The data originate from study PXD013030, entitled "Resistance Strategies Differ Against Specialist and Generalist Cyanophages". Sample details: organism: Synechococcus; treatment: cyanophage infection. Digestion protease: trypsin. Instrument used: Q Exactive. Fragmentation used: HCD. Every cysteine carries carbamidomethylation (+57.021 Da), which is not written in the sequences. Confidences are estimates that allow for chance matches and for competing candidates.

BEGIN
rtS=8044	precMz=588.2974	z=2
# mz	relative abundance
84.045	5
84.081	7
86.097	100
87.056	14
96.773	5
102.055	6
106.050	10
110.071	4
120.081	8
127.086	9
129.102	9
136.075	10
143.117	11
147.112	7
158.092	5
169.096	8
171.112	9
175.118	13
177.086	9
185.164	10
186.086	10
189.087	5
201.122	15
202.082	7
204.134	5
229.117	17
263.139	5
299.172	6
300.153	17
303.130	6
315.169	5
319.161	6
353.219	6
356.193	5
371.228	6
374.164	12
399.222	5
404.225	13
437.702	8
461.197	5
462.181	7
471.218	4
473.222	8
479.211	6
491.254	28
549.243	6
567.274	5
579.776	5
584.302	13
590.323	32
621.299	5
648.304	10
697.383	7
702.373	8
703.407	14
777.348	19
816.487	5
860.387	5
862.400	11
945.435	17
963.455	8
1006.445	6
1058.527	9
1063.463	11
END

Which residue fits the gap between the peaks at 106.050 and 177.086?
It works out to 71.036, which fits alanine (A) (residue mass 71.037).

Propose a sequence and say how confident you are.
LDAVNAITSNAS - 99%

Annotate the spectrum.
86.097 L/I immonium
300.153 b3
229.117 b2
201.122 a2
87.056 N immonium
584.302 b6
374.164 internal-TSNA
106.050 y1
177.086 y2
462.181 y5-NH3
697.383 b7
299.172 internal-NAI
479.211 y5
371.228 a4
303.130 internal-TSN
399.222 b4
356.193 internal-AVNA
567.274 b6-NH3
461.197 y5-H2O
579.776 precursor-NH3++

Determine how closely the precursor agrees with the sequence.
By calculation the m/z is 588.2988, which means an error of -2.3 ppm.

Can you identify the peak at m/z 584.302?
At m/z 584.302: b6, corresponding to the first 6 residues (LDAVNA), charge 1+.

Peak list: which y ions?
y1, y2 and y5.

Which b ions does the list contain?
b2, b3, b4, b6 and b7.